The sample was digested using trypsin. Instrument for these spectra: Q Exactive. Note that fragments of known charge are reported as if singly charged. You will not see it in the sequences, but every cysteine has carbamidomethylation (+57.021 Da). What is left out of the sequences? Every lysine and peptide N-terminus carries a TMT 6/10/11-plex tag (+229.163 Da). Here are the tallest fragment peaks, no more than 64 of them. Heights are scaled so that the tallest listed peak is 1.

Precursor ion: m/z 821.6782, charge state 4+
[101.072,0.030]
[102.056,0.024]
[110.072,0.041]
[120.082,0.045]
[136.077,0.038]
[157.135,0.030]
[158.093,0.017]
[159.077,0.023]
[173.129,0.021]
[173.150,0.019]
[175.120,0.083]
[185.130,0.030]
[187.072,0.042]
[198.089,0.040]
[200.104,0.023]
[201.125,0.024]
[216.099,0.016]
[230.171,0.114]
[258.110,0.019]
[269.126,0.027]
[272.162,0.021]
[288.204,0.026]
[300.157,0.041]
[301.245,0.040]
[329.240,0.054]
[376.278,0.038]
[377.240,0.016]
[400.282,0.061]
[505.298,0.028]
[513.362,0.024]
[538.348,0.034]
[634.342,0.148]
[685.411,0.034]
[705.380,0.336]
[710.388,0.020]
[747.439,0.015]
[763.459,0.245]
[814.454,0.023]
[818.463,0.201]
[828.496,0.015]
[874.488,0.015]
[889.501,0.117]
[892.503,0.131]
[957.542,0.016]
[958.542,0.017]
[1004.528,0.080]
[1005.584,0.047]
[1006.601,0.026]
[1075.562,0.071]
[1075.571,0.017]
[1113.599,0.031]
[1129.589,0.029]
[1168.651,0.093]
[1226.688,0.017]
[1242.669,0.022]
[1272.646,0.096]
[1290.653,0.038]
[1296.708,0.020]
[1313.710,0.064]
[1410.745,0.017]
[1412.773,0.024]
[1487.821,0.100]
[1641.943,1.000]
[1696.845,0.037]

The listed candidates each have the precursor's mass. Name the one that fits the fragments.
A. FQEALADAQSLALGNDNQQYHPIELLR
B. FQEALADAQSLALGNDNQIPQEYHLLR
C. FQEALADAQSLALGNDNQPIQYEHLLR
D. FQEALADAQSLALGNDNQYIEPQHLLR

Choice D, FQEALADAQSLALGNDNQYIEPQHLLR. b and y ions matched in the spectrum: 15 for A, 16 for B, 16 for C and 19 for D.

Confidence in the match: 0.99
Peak labels: 101.07 is imm Q; 102.06 is imm E; 110.07 is imm H; 120.08 is imm F; 136.08 is imm Y; 157.14 is internal AL-CO; 158.09 is y1-NH3; 159.08 is internal AD-CO; 173.13 is internal SL-CO; 175.12 is y1; 185.13 is internal AL; 187.07 is internal AD; 198.09 is internal QS-H2O; 200.10 is internal AQ; 201.13 is internal SL; 216.10 is internal QS; 230.17 is tag ion; 258.11 is internal QE; 272.16 is internal SLA; 288.20 is y2; 300.16 is internal LAD; 377.24 is b1; 505.30 is b2; 538.35 is y4; 634.34 is b3; 705.38 is b4; 763.46 is y6; 818.46 is b5; 874.49 is y7-H2O; 889.50 is b6; 892.50 is y7; 1004.53 is b7; 1005.58 is y8; 1075.56 is b8; 1168.65 is y9; 1272.65 is b10-H2O; 1290.65 is b10; 1296.71 is y10; 1410.75 is y11; 1696.85 is y14